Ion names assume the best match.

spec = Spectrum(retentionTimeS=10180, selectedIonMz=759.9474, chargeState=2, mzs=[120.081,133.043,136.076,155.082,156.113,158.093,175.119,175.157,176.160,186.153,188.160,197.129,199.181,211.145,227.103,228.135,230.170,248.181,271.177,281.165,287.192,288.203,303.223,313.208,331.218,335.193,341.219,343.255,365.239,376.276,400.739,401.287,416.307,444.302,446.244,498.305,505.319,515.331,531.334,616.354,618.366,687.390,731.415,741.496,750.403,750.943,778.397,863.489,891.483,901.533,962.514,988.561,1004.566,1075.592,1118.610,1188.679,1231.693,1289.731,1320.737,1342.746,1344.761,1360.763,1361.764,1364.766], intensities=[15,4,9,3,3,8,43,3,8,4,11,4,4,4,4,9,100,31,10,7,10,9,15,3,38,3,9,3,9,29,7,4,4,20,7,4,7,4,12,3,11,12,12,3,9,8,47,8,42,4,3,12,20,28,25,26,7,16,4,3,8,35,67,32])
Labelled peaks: 175.119 = y1, 288.203 = y2, 401.287 = y3, 515.331 = y4, 741.496 = y6, 901.533 = y7, 988.561 = y8, 1075.592 = y9, 1188.679 = y10, 331.218 = b1, 444.302 = b2, 531.334 = b3, 618.366 = b4, 778.397 = b5, 891.483 = b6, 1004.566 = b7, 1118.610 = b8, 1231.693 = b9, 158.093 = y1-NH3, 271.177 = y2-NH3, 498.305 = y4-NH3, 303.223 = a1, 416.307 = a2, 750.403 = a5, 863.489 = a6, 750.943 = p-H2O++, 228.135 = int(LN), 341.219 = int(LLN), 133.043 = imm(C(cam)), 230.170 = tag ion
Leading candidate: (tmt)-TLSSC(cam)LLNLIR
Posterior probability: 99%
PTMs: a TMT 6/10/11-plex tag on the N-terminus and carbamidomethylation on C5
Calculated monoisotopic mass: 1517.8802 Da
Error: +0.0 ppm
Explained intensity: 58%
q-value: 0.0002
Source protein: Exocyst complex component 6 (EXOC6, Q8TAG9)
Protein's organism: Homo sapiens
Measured neutral mass: 1517.880 Da
Order taken from the database: none

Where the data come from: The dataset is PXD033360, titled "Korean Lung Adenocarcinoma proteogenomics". Organism: Homo sapiens. Recorded for this sample: material: lung tissue; clinical group: never-smoker lung adenocarcinoma without EGFR or ALK alteration; extract: tryptic peptides, high-pH reversed-phase fraction, global proteome; fraction: 4. Digested with trypsin. Instrument and fragmentation method: Q Exactive, HCD.